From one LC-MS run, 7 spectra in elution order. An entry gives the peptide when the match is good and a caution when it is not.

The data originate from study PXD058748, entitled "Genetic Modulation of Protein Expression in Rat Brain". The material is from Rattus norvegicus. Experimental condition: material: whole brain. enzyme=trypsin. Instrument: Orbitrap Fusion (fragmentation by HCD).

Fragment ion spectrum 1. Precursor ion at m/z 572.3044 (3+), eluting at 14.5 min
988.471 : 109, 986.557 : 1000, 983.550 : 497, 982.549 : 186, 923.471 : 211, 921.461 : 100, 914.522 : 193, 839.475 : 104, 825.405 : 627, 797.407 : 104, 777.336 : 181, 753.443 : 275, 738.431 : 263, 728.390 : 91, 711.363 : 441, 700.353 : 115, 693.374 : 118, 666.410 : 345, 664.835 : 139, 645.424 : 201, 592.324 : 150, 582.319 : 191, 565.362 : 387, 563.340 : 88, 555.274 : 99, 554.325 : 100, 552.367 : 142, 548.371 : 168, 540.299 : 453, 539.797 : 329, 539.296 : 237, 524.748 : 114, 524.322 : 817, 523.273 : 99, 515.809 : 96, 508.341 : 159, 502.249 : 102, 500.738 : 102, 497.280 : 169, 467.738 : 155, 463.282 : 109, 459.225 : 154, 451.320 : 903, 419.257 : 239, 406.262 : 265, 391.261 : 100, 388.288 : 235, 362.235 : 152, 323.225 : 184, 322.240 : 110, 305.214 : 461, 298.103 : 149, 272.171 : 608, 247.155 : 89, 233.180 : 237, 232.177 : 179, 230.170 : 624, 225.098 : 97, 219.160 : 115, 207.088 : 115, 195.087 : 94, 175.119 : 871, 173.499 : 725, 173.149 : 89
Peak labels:
ion	m/z
y1	451.320
y2	508.341
y3	565.362
y4	666.410
y5	753.443
b1	419.257
b2	582.319
b3	711.363
b4	825.405
a1	391.261
a2	554.325
a4	797.407
intact tag	305.214
Suggested sequence: (tmtpro)-NYENHSTGGK(tmtpro) (confident, 99%)
Mods: a TMTpro tag on the N-terminus and a TMTpro tag on K10
Precursor mass error: -1.0 ppm
Neutral mass: 1713.891 Da

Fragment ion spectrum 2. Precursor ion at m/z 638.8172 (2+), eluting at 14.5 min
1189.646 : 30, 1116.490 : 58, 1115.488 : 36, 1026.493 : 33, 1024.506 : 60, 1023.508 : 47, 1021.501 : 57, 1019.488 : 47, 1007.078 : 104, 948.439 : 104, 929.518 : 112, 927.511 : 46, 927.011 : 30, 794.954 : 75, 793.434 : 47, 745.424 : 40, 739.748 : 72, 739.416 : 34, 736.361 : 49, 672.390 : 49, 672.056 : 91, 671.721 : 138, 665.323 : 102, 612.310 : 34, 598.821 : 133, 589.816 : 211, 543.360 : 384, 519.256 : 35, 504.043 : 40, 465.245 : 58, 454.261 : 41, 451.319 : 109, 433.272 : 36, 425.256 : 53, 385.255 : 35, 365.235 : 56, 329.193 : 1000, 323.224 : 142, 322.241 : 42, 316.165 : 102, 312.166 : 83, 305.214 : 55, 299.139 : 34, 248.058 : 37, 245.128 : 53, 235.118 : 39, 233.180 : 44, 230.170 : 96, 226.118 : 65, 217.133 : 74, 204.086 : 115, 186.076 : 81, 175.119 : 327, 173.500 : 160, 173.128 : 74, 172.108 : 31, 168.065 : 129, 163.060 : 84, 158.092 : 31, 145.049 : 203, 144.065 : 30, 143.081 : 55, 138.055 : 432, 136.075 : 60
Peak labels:
ion	m/z
y1	175.119
y3	329.193
y6	612.310
b1	465.245
b3	665.323
b4	736.361
b6	948.439
y1-NH3	158.092
y3-NH3	312.166
intact tag	305.214
Suggested sequence: (tmtpro)-C(cam)AEAPDPGR (possible, 55%)
Neutral mass: 1275.620 Da

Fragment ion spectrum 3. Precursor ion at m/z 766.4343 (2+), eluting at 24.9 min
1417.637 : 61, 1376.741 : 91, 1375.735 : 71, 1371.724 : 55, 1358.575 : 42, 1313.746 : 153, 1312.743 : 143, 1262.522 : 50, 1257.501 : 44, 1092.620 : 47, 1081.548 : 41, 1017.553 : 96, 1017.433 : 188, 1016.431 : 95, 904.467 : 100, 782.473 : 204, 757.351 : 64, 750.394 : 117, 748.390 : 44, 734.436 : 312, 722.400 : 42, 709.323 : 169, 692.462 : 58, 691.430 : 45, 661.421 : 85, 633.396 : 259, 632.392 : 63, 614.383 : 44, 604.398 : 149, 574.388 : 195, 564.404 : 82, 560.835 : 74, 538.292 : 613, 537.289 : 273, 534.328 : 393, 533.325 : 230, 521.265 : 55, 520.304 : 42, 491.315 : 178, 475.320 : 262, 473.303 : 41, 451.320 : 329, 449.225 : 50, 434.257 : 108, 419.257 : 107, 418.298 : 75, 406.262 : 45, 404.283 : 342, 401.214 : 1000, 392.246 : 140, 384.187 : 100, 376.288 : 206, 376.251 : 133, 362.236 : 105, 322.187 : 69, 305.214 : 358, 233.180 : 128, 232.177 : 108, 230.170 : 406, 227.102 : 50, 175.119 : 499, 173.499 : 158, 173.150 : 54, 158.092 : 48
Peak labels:
ion	m/z
y1	451.320
y2	614.383
y4	782.473
b1	419.257
b2	520.304
b4	750.394
b7	1081.548
a4	722.400
intact tag	305.214
Suggested sequence: (tmtpro)-NTTEPAYK(tmtpro) (likely, 70%)
Neutral mass: 1530.854 Da

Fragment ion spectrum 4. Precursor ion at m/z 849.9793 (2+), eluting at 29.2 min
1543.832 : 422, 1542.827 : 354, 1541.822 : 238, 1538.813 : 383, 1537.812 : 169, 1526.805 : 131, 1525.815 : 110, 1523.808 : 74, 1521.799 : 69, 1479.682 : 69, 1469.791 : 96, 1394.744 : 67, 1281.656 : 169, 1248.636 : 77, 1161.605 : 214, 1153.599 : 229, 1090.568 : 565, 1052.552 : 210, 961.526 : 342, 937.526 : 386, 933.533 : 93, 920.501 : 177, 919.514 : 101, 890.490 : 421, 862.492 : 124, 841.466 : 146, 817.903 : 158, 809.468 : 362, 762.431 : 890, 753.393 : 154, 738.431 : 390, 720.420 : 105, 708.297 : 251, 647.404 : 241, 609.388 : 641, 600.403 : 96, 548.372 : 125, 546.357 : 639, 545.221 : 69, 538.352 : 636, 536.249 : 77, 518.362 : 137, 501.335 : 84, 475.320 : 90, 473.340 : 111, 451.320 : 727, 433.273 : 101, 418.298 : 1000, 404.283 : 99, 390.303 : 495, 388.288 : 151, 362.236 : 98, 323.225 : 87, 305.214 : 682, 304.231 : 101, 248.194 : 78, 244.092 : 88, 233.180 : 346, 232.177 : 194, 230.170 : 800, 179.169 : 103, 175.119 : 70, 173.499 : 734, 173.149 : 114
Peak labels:
ion	m/z
y1	451.320
y2	538.352
y3	609.388
y4	738.431
y5	809.468
y6	937.526
y7	1052.552
y8	1153.599
y9	1281.656
b1	418.298
b2	546.357
b3	647.404
b4	762.431
b5	890.490
b6	961.526
b7	1090.568
b8	1161.605
b9	1248.636
y4-H2O	720.420
y6-H2O	919.514
y6-NH3	920.501
a1	390.303
a2	518.362
a5	862.492
a6	933.533
precursor-NH3++	841.466
int(DQ)	244.092
intact tag	305.214
Suggested sequence: (tmtpro)-LQTDQAEASK(tmtpro) (probable, 90%)
Mods: a TMTpro tag on the N-terminus and a TMTpro tag on K10
Precursor mass error: -0.3 ppm
Neutral mass: 1697.944 Da

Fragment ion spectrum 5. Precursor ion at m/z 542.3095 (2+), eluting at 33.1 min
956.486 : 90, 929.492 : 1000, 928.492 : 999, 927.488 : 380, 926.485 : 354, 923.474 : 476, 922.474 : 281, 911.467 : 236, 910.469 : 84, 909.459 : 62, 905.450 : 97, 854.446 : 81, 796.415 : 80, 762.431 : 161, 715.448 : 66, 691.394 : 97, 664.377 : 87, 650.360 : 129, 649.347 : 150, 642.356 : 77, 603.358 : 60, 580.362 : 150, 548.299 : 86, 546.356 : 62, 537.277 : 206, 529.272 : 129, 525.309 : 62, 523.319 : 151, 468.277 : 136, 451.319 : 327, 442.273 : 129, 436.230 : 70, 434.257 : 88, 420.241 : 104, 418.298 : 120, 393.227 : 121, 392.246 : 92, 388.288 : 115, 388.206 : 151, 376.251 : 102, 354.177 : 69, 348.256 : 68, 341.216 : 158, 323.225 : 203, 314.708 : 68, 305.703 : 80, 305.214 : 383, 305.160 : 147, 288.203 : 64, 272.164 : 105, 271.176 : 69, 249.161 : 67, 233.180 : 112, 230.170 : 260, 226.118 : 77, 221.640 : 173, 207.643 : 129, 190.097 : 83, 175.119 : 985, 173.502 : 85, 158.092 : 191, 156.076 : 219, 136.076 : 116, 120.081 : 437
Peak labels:
ion	m/z
y1	175.119
y3	393.227
y5	537.277
b1	418.298
b4	691.394
b5	762.431
y1-NH3	158.092
y2-NH3	305.160
imm(F)	120.081
intact tag	305.214
Suggested sequence: (tmtpro)-IESGAFR (unlikely, 30%); (tmtpro)-LESGAFR (unlikely, 30%); (tmtpro)-LTGDAFR (unlikely, 10%)
Neutral mass: 1082.604 Da

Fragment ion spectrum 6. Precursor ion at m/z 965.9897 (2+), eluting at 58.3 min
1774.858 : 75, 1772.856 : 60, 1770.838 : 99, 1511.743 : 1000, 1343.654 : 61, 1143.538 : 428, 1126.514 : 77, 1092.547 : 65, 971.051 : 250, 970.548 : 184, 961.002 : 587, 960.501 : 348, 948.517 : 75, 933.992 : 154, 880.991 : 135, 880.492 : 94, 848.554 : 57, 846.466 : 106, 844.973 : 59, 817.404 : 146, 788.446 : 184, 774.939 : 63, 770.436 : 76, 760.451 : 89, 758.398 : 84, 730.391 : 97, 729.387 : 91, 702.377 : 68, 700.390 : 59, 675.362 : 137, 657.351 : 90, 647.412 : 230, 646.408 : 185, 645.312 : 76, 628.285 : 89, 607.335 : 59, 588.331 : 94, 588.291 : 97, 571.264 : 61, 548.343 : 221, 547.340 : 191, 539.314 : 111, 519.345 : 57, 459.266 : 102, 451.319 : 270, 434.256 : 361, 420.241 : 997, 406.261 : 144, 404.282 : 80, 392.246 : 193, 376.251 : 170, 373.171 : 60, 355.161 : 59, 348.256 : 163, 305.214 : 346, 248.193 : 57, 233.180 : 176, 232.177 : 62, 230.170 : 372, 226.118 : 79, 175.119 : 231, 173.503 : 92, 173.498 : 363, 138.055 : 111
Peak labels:
ion	m/z
y1	175.119
y5	588.291
y6	645.312
y7	758.398
y10	1143.538
y12	1343.654
y14	1511.743
b1	420.241
b3	588.331
b4	675.362
b5	788.446
y5-NH3	571.264
y6-NH3	628.285
y10-NH3	1126.514
b4-H2O	657.351
b5-H2O	770.436
a1	392.246
a5	760.451
intact tag	305.214
Suggested sequence: (tmtpro)-DPASLPQC(cam)LGPGC(cam)VR (probable, 95%)
Mods: a TMTpro tag on the N-terminus, carbamidomethylation on C8 and carbamidomethylation on C13
Precursor mass error: -4.0 ppm
Neutral mass: 1929.965 Da

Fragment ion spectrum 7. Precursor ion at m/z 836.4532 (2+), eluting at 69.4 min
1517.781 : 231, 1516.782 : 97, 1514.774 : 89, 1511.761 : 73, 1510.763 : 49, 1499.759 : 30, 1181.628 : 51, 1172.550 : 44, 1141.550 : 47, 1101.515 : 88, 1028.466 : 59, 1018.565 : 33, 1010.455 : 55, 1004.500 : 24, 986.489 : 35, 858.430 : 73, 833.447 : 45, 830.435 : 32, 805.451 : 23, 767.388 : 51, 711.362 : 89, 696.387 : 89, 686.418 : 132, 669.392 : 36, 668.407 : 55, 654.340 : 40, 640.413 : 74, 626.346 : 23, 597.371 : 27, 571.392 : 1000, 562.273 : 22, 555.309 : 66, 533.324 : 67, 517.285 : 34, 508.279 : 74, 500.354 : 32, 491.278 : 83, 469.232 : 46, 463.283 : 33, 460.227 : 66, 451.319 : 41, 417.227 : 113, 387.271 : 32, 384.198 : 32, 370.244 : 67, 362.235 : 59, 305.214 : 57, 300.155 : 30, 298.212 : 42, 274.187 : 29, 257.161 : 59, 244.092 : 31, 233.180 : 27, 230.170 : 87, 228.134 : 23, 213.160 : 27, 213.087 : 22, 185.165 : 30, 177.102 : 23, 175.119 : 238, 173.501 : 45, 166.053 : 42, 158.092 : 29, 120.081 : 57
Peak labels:
ion	m/z
y1	175.119
y2	274.187
y3	387.271
y4	500.354
y9	1181.628
b2	491.278
b7	1172.550
y1-NH3	158.092
y2-NH3	257.161
y3-NH3	370.244
a2	463.283
intact tag	305.214
Suggested sequence: (tmtpro)-ADPTHWC(cam)LLVR (possible, 60%)
Neutral mass: 1670.892 Da